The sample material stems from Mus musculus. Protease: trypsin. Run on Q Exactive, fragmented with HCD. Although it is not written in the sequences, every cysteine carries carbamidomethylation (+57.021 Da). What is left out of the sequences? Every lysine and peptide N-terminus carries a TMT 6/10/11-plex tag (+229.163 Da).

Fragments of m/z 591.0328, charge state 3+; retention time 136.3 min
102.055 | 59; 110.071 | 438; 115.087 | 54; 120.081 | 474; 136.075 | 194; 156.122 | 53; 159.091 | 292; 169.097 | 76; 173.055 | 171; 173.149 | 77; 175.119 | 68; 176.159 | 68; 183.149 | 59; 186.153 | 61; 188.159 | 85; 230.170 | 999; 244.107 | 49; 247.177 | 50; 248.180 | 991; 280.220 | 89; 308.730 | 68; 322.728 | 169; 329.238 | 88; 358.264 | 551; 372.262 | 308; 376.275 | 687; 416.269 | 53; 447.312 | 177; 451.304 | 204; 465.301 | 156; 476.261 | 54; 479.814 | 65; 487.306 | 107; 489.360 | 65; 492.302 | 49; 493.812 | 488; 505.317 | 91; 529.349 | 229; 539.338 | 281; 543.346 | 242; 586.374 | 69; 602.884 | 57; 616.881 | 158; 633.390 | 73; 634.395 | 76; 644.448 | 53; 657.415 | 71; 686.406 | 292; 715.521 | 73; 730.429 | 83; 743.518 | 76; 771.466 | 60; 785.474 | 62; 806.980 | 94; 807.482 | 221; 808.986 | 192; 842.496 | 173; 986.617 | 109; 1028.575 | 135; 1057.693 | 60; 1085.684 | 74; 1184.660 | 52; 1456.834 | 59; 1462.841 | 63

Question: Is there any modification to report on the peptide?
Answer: The answer is no.

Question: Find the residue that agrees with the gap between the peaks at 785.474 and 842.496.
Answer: Here the gap is 57.022, a match for glycine (G) with its residue mass of 57.021.

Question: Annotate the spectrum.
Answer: 376.275 [y1] | 539.338 [y2] | 686.406 [y3] | 785.474 [y4] | 842.496 [y5] | 1028.575 [y6] | 1184.660 [y8] | 644.448 [b2] | 322.728 [b2++] | 743.518 [b3] | 372.262 [b3++] | 465.301 [b4++] | 986.617 [b5] | 493.812 [b5++] | 1085.684 [b6] | 543.346 [b6++] | 616.881 [b7++] | 358.264 [y1-H2O] | 715.521 [a3] | 1057.693 [a6] | 244.107 [internal-WG] | 120.081 [imm F] | 136.075 [imm Y] | 159.091 [imm W] | 230.170 [cleaved tag]

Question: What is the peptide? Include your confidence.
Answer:
  KGVWGVFYK (secure)

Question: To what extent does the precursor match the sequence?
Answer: The calculated m/z is 591.0340, so the error is -2.0 ppm.

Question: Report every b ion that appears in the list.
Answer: b2, b3, b4, b5, b6 and b7.